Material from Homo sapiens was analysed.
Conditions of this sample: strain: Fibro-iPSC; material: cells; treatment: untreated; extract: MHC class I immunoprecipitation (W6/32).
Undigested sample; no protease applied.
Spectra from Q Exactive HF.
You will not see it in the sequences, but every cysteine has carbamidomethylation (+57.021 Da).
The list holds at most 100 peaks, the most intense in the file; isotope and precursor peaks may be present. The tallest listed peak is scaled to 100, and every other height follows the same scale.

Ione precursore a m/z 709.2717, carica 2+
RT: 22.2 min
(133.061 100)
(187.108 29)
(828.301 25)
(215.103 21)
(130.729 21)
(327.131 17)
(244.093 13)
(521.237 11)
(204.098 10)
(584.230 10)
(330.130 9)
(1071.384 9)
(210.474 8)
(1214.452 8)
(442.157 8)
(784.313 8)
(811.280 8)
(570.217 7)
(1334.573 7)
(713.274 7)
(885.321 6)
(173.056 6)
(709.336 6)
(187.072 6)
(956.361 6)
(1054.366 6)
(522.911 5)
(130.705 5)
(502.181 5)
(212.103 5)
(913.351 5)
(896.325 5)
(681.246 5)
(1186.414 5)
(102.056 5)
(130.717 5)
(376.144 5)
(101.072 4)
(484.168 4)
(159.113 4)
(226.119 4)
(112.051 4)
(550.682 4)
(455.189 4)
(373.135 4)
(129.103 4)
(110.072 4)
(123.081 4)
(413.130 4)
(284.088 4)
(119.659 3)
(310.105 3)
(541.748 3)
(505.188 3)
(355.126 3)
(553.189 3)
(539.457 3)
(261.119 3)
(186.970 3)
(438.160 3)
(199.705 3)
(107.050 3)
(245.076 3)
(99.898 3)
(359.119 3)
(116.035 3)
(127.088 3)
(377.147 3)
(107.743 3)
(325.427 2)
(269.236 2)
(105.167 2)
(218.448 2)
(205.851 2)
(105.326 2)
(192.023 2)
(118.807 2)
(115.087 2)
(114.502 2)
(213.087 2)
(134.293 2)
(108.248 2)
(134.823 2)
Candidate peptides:
1. DVDPNDQEEDGAN, 0.99
Molecular formula: C54H80N16O29
Calculated mass: 1416.5277 Da
Precursor error: +0.8 ppm
Share of listed intensity explained: 58%
Bond coverage: 8 of 12
Peaks accounted for: 101.072: Imm-Q, 102.056: Imm-E, 116.035: y1-NH3+, 133.061: y1+, 173.056: int(DG), 187.072: y2-NH3+, 187.108: a2+, 204.098: y2+, 212.103: int(PN), 213.087: int(DP), 215.103: b2+, 244.093: y3-NH3+, 245.076: int(ED), 261.119: y3+, 327.131: int(DPN), 330.130: b3+, 355.126: int(DQE-H2O), 359.119: y4-NH3+, 373.135: int(DQE), 376.144: y4+, 377.147: y4+ M+1, 442.157: int(DPND), 455.189: int(PNDQ), 502.181: int(DQEE), 505.188: y5+, 584.230: int(PNDQE), 713.274: int(PNDQEE), 784.313: b7+, 896.325: b8-NH3+, 913.351: b8+, 1071.384: y10-NH3+, 1186.414: y11-NH3+, 1214.452: b11+